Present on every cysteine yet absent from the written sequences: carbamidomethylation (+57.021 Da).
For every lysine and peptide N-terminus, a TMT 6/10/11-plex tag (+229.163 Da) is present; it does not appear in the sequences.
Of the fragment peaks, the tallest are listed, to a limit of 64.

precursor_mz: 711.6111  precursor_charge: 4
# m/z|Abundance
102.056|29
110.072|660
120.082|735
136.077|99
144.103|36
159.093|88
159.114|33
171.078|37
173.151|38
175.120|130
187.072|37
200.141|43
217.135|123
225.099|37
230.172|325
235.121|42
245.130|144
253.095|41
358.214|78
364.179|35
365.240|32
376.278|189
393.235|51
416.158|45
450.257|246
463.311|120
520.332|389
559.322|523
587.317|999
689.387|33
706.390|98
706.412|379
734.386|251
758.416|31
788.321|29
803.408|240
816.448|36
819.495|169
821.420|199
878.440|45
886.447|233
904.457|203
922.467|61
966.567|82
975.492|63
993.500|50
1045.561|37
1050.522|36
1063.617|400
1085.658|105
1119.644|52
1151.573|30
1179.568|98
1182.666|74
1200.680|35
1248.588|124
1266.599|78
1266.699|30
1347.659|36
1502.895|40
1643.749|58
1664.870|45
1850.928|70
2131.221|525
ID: YGHFSTAGESVYDHPFLWGSK
How sure: 0.99
Not ruled out: none in contention
Molecular formula: C128[13C]8H189N29[15N]2O36; Mass error: +1.1 ppm; Backbone bonds with an ion: 18 of 20; Measured neutral mass: 2842.415 Da; Order not shown by the fragments: V11-D13
Peak annotations:
102.056 → E immonium
110.072 → H immonium
120.082 → F immonium
136.077 → Y immonium
159.093 → W immonium
187.072 → int GE
217.135 → int PF-CO
225.099 → int DH-CO
230.172 → tag ion
235.121 → int HP
245.130 → int PF
253.095 → int DH
358.214 → int PFL
365.240 → a1
376.278 → y1
393.235 → b1
416.158 → int YDH
450.257 → b2
463.311 → y2
520.332 → y3
559.322 → a3
587.317 → b3
689.387 → y4-NH3
706.390 → a4
706.412 → y4
734.386 → b4
803.408 → b5-H2O
819.495 → y5
821.420 → b5
904.457 → b6-H2O
922.467 → b6
966.567 → y6
975.492 → b7-H2O
993.500 → b7
1050.522 → b8
1063.617 → y7
1151.573 → a9
1179.568 → b9
1182.666 → y8-H2O
1200.680 → y8
1248.588 → b10-H2O
1266.599 → b10
1347.659 → b11-H2O
1643.749 → b13
1664.870 → y12
1850.928 → y14

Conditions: Sample from Cupriavidus necator H16. Sample conditions: strain: H16; material: cells. Peptides were produced with trypsin as the protease. Acquisition was done on Q Exactive. Peaks come from MaxQuant's processed lists, in which most multiply charged fragments are given as 1+.